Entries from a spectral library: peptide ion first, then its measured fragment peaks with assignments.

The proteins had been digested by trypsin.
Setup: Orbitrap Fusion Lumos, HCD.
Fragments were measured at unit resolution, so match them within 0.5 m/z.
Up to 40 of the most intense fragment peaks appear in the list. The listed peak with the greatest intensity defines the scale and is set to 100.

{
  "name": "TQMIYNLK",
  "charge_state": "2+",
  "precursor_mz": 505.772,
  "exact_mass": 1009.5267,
  "ms2": [[781.5, 100, "y6"], [230.1, 57, "b2"], [537.4, 46, "y4"], [782.5, 46, "y6 iso1"], [650.5, 38, "y5"], [466.9, 23], [446.5, 21], [195.1, 20], [783.5, 19], [374.3, 18, "y3"], [892.5, 17, "y7-17"], [651.5, 16, "y5 iso1"], [391.3, 15, "y6^2+"], [538.3, 14, "y4 iso1"], [260.2, 14, "y2"], [522.3, 13], [278.1, 11], [361.2, 9, "b3"], [212.1, 9, "b2-18"], [893.5, 8, "y7-17 iso1"], [245.2, 7], [635.4, 7], [488.3, 7], [357.3, 7, "y3-17"], [231.1, 7], [520.3, 7, "y4-17"], [444.4, 6], [202.2, 6, "a2"], [489.3, 6], [497.5, 5], [447.4, 5], [375.2, 5, "y3 iso1"], [217.2, 5], [496.6, 5], [392.2, 5], [523.3, 5], [408.2, 5], [419.3, 5], [607.4, 5], [894.5, 5]]
}
Confidence: 0.99

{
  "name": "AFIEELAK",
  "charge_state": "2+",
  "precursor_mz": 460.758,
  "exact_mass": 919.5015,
  "ms2": [[702.4, 100, "y6"], [191.1, 69, "a2"], [589.4, 52, "y5"], [703.4, 37], [219.1, 25, "b2"], [372.2, 21], [590.4, 18], [177.1, 13], [218.2, 12, "y2"], [443.3, 12, "b4-18 or y4-17"], [233.2, 12], [331.3, 10, "y3"], [849.5, 9, "y7"], [243.1, 9], [235.1, 9], [192.1, 8], [397.2, 7], [178.1, 6], [571.3, 6, "y5-18"], [425.2, 6], [442.4, 6, "y4-18"], [354.2, 5], [215.1, 5], [207.2, 5], [659.4, 5], [351.7, 4, "y6^2+"], [261.2, 4], [661.4, 4], [485.3, 4], [425.9, 4], [332.2, 4, "b3"], [373.2, 4], [454.3, 4], [187.1, 4], [339.3, 4], [260.2, 4], [850.5, 3, "y7 iso1"], [197.1, 3], [190.5, 3], [175.1, 3]]
}
Confidence: 0.99